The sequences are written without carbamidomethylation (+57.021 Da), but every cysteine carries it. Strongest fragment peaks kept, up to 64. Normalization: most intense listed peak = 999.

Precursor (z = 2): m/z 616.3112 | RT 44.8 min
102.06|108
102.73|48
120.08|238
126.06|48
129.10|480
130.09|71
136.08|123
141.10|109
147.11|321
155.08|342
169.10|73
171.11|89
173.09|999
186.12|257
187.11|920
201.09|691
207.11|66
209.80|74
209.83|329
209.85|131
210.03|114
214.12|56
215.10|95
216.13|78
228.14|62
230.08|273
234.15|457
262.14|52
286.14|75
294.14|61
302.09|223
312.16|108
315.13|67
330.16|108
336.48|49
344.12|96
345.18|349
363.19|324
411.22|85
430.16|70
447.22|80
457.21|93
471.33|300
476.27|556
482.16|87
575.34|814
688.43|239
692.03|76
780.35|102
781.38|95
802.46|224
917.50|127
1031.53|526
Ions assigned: 147.11: y1 +K; 234.15: y2 +S; 363.19: y3 +E; 476.27: y4 +I; 575.34: y5 +V; 688.43: y6 +I; 802.46: y7 +N; 917.50: y8 +N[Deamidated]; 1031.53: y9 +N; 201.09: b2 +AE; 315.13: b3 +N; 430.16: b4 +N[Deamidated]; 129.10: y1-18; 130.09: y1-17; 216.13: y2-18; 345.18: y3-18; 173.09: a2; 228.14: int(NI); 230.08: int(NN[Deamidated]); 312.16: int(IES-18); 330.16: int(IES); 344.12: int(NN[Deamidated]N); 457.21: int(NN[Deamidated]NI); 102.06: immonium E
Possible identities:
  AENN[Deamidated]NIVIESK 98%
Monoisotopic mass: 1230.6092 Da; Precursor mass error: -1.1 ppm; Share of listed intensity explained: 62%; Bond coverage: 9 of 10; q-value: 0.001; Neutral mass: 1230.608 Da; Order taken from the database: A1-E2

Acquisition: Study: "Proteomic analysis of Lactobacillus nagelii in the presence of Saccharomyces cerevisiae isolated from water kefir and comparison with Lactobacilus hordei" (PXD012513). Sample details: organism: Liquorilactobacillus hordei; strain: TMW 1.1822; material: whole culture cells; treatment: none (single culture); time: 10 hour; medium: water kefir medium. The digest was prepared with trypsin. Acquisition: HCD on Q Exactive HF.